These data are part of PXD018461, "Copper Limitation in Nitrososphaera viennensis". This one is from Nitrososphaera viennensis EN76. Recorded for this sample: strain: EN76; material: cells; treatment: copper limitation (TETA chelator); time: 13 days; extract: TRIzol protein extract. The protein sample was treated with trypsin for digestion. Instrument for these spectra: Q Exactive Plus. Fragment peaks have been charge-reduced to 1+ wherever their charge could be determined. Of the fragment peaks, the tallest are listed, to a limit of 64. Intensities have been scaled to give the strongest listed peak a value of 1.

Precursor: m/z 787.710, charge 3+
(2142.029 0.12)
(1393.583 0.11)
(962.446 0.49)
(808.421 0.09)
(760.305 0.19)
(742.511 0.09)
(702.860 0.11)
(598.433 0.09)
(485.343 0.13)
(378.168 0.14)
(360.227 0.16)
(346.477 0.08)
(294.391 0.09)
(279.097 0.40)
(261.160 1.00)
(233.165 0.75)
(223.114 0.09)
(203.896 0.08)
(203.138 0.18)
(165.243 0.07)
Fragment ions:
mz,ion
203.138,y2+
233.165,a2+
261.160,b2+
279.097,int(YD)
360.227,b3+
378.168,int(VYD)
808.421,b7+
962.446,y10+
Candidate sequences: {"IFVYDVAEAYDIGSKEAGDDAL": 0.60, "something else": 0.40}